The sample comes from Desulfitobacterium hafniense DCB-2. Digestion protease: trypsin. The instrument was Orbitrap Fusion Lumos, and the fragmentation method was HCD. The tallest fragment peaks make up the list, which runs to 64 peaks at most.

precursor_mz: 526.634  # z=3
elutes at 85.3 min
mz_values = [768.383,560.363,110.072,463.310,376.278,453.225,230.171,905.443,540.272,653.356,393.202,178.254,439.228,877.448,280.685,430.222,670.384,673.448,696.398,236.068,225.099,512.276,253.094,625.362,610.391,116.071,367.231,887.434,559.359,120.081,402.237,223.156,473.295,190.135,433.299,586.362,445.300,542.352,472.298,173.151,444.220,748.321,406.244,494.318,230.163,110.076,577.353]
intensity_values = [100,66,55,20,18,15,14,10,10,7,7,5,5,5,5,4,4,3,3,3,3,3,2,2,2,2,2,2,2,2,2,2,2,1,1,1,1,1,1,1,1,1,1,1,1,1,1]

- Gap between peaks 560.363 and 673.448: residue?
  The difference is 113.085, which corresponds to leucine or isoleucine (L/I), residue mass 113.084.

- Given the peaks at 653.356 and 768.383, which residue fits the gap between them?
  The gap amounts to 115.027; the matching residue is aspartate (D) at residue mass 115.027.

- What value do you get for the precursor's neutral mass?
  That works out to 1576.880 Da: (m/z − 1.00728) × 3.

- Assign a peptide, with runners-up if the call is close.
  (+229.16)-M(+31.99)FLDHLPSK(+229.16) 0.90

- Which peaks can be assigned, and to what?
  y1 376.278; y2 463.310; y3 560.363; y3^2+ 280.685; y4 673.448; b1 393.202; b2 540.272; b3 653.356; b4 768.383; b5 905.443; b5^2+ 453.225; y2-18 445.300; y2-18^2+ 223.156; y3-18 542.352; b5-18 887.434; b5-18^2+ 444.220; a2 512.276; a3 625.362; a5 877.448; internal-DH-28 225.099; internal-DH 253.094; imm. H 110.072; imm. F 120.081; tag ion 230.171

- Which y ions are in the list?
  y1, y2, y3 and y4.